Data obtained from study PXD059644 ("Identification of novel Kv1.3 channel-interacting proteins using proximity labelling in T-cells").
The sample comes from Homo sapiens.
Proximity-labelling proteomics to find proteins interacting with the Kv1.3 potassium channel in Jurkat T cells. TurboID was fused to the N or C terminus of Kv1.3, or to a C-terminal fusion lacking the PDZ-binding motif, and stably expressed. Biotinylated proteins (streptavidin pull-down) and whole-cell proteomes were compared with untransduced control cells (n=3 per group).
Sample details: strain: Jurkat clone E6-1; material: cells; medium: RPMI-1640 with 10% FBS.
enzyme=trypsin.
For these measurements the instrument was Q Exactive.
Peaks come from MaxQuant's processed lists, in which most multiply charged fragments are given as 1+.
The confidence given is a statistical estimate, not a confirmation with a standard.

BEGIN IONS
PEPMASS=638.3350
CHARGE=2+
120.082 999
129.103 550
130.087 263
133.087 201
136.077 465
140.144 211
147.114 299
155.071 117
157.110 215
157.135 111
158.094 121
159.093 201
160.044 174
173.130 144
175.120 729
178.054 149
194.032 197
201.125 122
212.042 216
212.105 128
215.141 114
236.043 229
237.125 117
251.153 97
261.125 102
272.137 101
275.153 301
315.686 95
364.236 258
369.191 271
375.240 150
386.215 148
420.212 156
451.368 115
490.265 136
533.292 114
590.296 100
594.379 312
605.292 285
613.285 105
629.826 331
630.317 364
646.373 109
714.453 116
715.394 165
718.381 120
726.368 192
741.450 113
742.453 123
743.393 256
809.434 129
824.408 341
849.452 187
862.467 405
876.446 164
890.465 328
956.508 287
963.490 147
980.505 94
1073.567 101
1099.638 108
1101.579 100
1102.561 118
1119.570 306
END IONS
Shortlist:
- RYFYLFPNR (confidence 99%)
Chemical formula: C63H86N16O13
Mass error: -0.5 ppm
Share of listed intensity explained: 42%
Cleavages seen: 7 of 8
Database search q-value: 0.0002
Observed mass: 1274.655 Da
Order taken from the database: P7-N8
Identified fragments: immonium F = 120.082 | immonium Y = 136.077 | y1-H2O = 157.110 | y1-NH3 = 158.094 | y1 = 175.120 | y2-NH3 = 272.137 | y3-NH3 = 369.191 | y3 = 386.215 | y4 = 533.292 | b4-NH3 = 613.285 | precursor-NH3++ = 629.826 | y5 = 646.373 | a5 = 715.394 | b5-NH3 = 726.368 | b5 = 743.393 | y6 = 809.434 | a6 = 862.467 | b6 = 890.465 | y7 = 956.508 | y8 = 1119.570